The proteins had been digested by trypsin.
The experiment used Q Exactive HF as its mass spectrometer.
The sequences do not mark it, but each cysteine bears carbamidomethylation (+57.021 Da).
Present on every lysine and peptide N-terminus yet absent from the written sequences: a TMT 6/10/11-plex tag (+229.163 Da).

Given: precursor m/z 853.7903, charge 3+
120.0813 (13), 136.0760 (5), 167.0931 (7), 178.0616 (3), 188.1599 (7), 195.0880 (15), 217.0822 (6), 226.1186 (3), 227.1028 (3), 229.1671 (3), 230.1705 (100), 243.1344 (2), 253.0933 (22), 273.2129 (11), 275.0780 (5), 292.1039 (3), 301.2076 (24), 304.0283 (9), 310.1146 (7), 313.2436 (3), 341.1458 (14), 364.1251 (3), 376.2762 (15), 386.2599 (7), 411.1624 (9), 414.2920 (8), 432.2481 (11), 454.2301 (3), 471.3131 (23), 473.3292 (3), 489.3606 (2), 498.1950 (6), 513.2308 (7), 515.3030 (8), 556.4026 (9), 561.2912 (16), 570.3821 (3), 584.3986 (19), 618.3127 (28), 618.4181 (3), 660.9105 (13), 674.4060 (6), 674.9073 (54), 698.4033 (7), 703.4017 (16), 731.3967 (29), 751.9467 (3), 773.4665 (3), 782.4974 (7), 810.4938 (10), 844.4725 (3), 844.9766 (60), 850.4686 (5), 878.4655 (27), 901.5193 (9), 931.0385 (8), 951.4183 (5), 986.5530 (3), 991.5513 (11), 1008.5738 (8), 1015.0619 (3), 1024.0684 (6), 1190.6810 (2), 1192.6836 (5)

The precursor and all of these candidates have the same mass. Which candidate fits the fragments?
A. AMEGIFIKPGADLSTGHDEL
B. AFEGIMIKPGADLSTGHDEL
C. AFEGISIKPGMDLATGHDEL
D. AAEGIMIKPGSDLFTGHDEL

Candidate A: AMEGIFIKPGADLSTGHDEL.

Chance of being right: 0.99
Identified fragments:
tag ion: 230.1705
b12++: 844.9766
b8++: 674.9073
b5: 731.3967
b4: 618.3127
b6: 878.4655
b1: 301.2076
internal-HD: 253.0933
b3: 561.2912
a5: 703.4017
internal-GH: 195.0880
internal-PGAD: 341.1458
imm(F): 120.0813
a1: 273.2129
b2: 432.2481
b7: 991.5513
internal-TGHD: 411.1624
b13++: 901.5193
internal-GH-CO: 167.0931
internal-GHD: 310.1146
y4: 513.2308
b16++: 1024.0684
a6: 850.4686
internal-FIK: 618.4181
b10++: 751.9467
b15-H2O++: 986.5530
internal-PGADL: 454.2301
internal-PGA: 226.1186
b16-H2O++: 1015.0619
y2-H2O: 243.1344